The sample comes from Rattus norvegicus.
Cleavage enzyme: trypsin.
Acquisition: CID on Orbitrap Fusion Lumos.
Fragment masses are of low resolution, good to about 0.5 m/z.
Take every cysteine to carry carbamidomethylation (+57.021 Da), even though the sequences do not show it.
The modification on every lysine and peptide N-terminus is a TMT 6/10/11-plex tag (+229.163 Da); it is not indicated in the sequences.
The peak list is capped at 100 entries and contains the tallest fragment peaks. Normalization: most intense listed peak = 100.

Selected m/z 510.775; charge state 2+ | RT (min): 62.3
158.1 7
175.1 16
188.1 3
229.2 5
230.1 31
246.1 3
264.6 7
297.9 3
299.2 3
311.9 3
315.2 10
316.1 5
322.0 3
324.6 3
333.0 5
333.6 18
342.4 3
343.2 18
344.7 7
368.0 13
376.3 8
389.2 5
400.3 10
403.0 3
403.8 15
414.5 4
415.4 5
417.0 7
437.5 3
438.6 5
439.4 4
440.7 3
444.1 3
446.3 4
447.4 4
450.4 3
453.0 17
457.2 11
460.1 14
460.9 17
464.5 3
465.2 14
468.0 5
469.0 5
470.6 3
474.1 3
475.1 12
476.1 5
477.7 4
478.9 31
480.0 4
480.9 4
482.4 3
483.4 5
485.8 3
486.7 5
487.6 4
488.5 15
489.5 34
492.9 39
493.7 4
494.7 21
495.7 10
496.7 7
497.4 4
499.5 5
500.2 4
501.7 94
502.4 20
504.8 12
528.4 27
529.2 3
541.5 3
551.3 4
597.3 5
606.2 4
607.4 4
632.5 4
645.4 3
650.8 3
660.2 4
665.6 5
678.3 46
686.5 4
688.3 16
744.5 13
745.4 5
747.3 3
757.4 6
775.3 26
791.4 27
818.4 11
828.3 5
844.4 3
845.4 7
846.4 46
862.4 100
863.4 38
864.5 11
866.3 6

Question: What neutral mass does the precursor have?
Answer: First m/z − 1.00728, then × 2: 1019.535 Da.

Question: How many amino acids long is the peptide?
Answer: A total of 7 residues.

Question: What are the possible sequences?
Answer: LGQCSAR, probable

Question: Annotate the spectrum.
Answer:
m/z 158.1: y1-NH3
m/z 175.1: y1
m/z 246.1: y2
m/z 315.2: a1
m/z 343.2: b1
m/z 400.3: b2
m/z 500.2: a3
m/z 501.7: prec-H2O++
m/z 528.4: b3
m/z 529.2: b3 M+1
m/z 678.3: y6
m/z 688.3: b4
m/z 757.4: b5-H2O
m/z 775.3: b5
m/z 818.4: a6
m/z 846.4: b6

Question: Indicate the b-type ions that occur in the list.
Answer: b1, b2, b3, b4, b5 and b6.